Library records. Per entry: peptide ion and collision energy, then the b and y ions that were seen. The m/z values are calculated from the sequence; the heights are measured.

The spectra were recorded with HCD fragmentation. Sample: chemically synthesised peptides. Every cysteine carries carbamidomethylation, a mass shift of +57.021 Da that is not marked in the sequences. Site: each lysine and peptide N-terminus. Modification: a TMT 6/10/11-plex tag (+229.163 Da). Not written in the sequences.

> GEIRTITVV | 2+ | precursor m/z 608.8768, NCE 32
118.086 8 y1
217.155 21 y2
287.192 5 b1
318.202 5 y3
343.213 24 b4^2+
393.737 17 b5^2+
416.234 56 b2
450.279 16 b6^2+
500.803 58 b7^2+
529.318 18 b3
550.337 100 b8^2+
688.435 6 y6
801.519 39 y7
1000.599 3 b7
1099.667 3 b8

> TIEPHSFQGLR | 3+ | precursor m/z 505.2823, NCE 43
175.119 28 y1
288.203 3 y2
331.218 53 b1
345.224 8 y3
404.232 8 b5^2+
422.725 7 y7^2+
444.302 64 b2
447.748 5 b6^2+
471.251 2 y8^2+
473.283 10 y4
573.345 100 b3
585.311 2 b8^2+
620.352 23 y5
670.397 19 b4
707.383 60 y6
844.442 10 y7
941.495 6 y8

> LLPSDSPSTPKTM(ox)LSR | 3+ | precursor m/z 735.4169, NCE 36
175.119 21 y1
262.151 4 y2
343.254 91 b1
375.235 4 y3
456.338 100 b2
539.318 8 y7^2+
553.391 1 b3
589.842 2 y8^2+
623.318 2 y5
640.423 5 b4
681.884 6 y10^2+
725.400 30 y11^2+
755.450 73 b5
782.914 2 y12^2+
791.466 4 b11^2+
826.430 2 y13^2+
841.990 3 b12^2+
842.482 29 b6
874.956 25 y14^2+
915.508 2 b13^2+
931.498 8 y15^2+
972.050 2 b14^2+
1015.566 3 b15^2+
1026.567 6 b8
1077.629 4 y7
1127.615 5 b9
1362.761 2 y10

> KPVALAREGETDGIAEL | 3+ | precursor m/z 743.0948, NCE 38
132.102 24 y1
261.145 5 y2
294.218 28 b1^2+
332.182 2 y3
342.744 2 b2^2+
392.278 8 b3^2+
427.797 9 b4^2+
484.339 6 b5^2+
519.857 5 b6^2+
587.428 46 b1
597.908 5 b7^2+
662.429 3 b8^2+
690.940 2 b9^2+
755.461 9 b10^2+
783.549 2 b3
805.985 3 b11^2+
863.499 60 b12^2+
892.009 100 b13^2+
948.551 24 b14^2+
967.670 2 b5
984.070 11 b15^2+
1038.708 2 b6
1048.591 3 b16^2+
1373.691 1 y13
1640.849 1 y16

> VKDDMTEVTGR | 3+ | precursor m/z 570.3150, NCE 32
175.119 19 y1
232.140 3 y2
329.239 6 b1
333.188 2 y3
343.752 5 b2^2+
401.265 60 b3^2+
432.257 15 y4
458.779 100 b4^2+
524.299 10 b5^2+
561.299 5 y5
574.823 10 b6^2+
639.344 58 b7^2+
662.347 9 y6
688.878 26 b8^2+
690.853 16 y10^2+
739.402 9 b9^2+
793.387 43 y7
908.414 26 y8
1023.441 4 y9

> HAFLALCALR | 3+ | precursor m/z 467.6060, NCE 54
175.119 25 y1
184.118 14 b1^2+
219.637 4 b2^2+
288.203 4 y2
359.240 6 y3
367.229 100 b1
438.266 62 b2
519.271 9 y4
585.335 14 b3
632.355 4 y5
698.419 2 b4
703.392 4 y6

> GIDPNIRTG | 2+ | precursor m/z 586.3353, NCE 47
177.087 6 y2
287.192 36 b1
333.188 8 y3
400.276 24 b2
446.272 6 y4
515.303 100 b3
560.315 2 y5
612.355 6 b4
657.368 85 y6
726.398 17 b5
839.482 1 b6

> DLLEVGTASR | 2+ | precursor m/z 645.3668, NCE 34
175.119 86 y1
246.132 9 y5^2+
262.151 9 y2
333.188 9 y3
345.197 100 b1
458.281 60 b2
491.257 14 y5
571.365 33 b3
590.326 68 y6
700.408 81 b4
719.368 25 y7
799.476 18 b5
832.452 26 y8
856.498 29 b6
945.536 27 y9
1115.615 17 b9

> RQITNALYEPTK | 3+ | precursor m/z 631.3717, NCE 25
239.165 2 y2^2+
287.692 28 y3^2+
352.213 2 y4^2+
376.276 5 y1
421.756 2 b5^2+
433.745 1 y5^2+
457.274 11 b6^2+
477.323 6 y2
513.817 33 b7^2+
514.330 15 b2
574.376 66 y3
659.869 100 b9^2+
703.419 17 y4
708.396 3 b10^2+
758.920 2 b11^2+
866.482 16 y5
913.542 3 b6
979.566 2 y6
1026.626 8 b7
1189.689 5 b8
1318.732 8 b9

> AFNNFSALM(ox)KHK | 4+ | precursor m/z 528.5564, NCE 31
257.171 5 y2^2+
290.869 2 y3^3+
301.207 12 b1
339.881 4 y4^3+
376.276 15 y1
377.576 8 y5^3+
401.255 8 y6^3+
430.265 11 y7^3+
435.800 18 y3^2+
448.276 16 b2
479.288 7 y8^3+
509.318 29 y4^2+
513.335 16 y2
517.302 4 y9^3+
562.319 41 b3
565.860 32 y5^2+
601.378 45 y6^2+
644.894 90 y7^2+
676.362 100 b4
718.428 10 y8^2+
775.450 1 y9^2+
799.942 2 b10^2+
823.430 9 b5
910.462 6 b6
981.499 11 b7
1094.583 2 b8

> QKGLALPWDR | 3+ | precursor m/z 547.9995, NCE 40
175.119 96 y1
287.143 2 y4^2+
290.146 4 y2
358.229 14 b1
386.758 17 b3^2+
443.300 44 b4^2+
476.225 4 y3
478.818 100 b5^2+
535.360 59 b6^2+
573.278 31 y4
583.887 1 b7^2+
642.885 14 y9^2+
676.926 2 b8^2+
686.362 7 y5
715.487 1 b2
734.440 15 b9^2+
757.399 12 y6
772.508 4 b3
870.483 3 y7
885.592 10 b4
927.505 14 y8
956.629 11 b5
1069.713 6 b6
1284.763 1 y9

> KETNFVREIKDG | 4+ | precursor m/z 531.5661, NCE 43
191.066 5 y2
294.218 18 b1^2+
331.208 1 y4^2+
358.739 29 b2^2+
409.263 19 b3^2+
445.271 13 b7^3+
466.284 100 b4^2+
473.780 5 y6^2+
488.285 8 b8^3+
523.314 5 y7^2+
525.980 3 b9^3+
539.818 50 b5^2+
548.324 34 y3
587.428 6 b1
589.353 18 b6^2+
596.848 3 y8^2+
653.869 5 y9^2+
661.408 17 y4
667.403 2 b7^2+
704.393 9 y10^2+
731.925 3 b8^2+
768.915 6 y11^2+
788.467 4 b9^2+
790.451 14 y5
931.561 3 b4

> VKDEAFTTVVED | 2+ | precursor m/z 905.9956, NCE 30
263.087 5 y2
329.239 3 b1
362.156 5 y3
574.839 22 b6^2+
625.363 38 b7^2+
675.887 100 b8^2+
686.497 2 b2
725.421 73 b9^2+
774.956 40 b10^2+
801.523 7 b3
839.477 19 b11^2+
930.566 3 b4
1001.603 4 b5
1148.672 7 b6
1249.719 4 b7
1350.767 5 b8
1449.835 3 b9

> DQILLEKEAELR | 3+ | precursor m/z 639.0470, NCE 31
175.119 27 y1
288.203 89 y2
345.197 16 b1
473.256 10 b2
487.795 14 y6^2+
488.283 19 y4
552.317 3 y7^2+
586.340 14 b3
608.859 4 y8^2+
617.325 3 y5
649.908 8 b7^2+
665.401 7 y9^2+
699.424 10 b4
714.429 22 b8^2+
721.943 4 y10^2+
749.948 15 b9^2+
785.972 14 y11^2+
812.508 4 b5
814.469 100 b10^2+
871.011 19 b11^2+
941.551 6 b6
974.583 1 y6
1103.626 2 y7
1216.710 2 y8